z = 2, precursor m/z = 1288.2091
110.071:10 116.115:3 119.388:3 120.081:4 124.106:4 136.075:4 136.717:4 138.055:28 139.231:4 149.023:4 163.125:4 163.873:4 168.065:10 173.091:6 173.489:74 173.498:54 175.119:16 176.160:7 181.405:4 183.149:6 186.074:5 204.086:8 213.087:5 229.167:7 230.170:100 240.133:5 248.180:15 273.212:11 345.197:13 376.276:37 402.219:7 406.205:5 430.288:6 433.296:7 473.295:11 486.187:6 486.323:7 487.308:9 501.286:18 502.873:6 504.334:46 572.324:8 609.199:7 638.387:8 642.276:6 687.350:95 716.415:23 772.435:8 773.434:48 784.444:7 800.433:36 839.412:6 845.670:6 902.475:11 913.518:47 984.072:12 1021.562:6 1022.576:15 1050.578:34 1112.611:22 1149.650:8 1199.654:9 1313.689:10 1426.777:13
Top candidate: (tmt)-DGVADILHVLNSPLEGPDQK(tmt)
Confidence: near certain
Error: -0.9 ppm
Intensity explained: 63%
Bonds covered: 17 of 19
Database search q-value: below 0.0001
Identified fragments: {"230.170": "tag ion", "687.350": "b5", "773.434": "y5", "913.518": "b7", "504.334": "y2", "376.276": "y1", "800.433": "b6", "1050.578": "b8", "716.415": "y4", "1112.611": "y8", "501.286": "b3", "1022.576": "a8", "1426.777": "y11", "345.197": "b1", "902.475": "y6", "473.295": "a3", "1313.689": "y10", "110.071": "imm(H)", "487.308": "y2-17", "1199.654": "y9", "1149.650": "b9", "772.435": "a6", "572.324": "b4", "486.323": "y2-18", "402.219": "b2", "213.087": "int(PD)"}

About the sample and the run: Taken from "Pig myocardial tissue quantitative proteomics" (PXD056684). Sample from Sus scrofa domesticus. Recorded for this sample: strain: Large White; material: myocardial tissue. Cleavage enzyme: trypsin. Mass spectrometer Orbitrap Fusion, fragmentation HCD.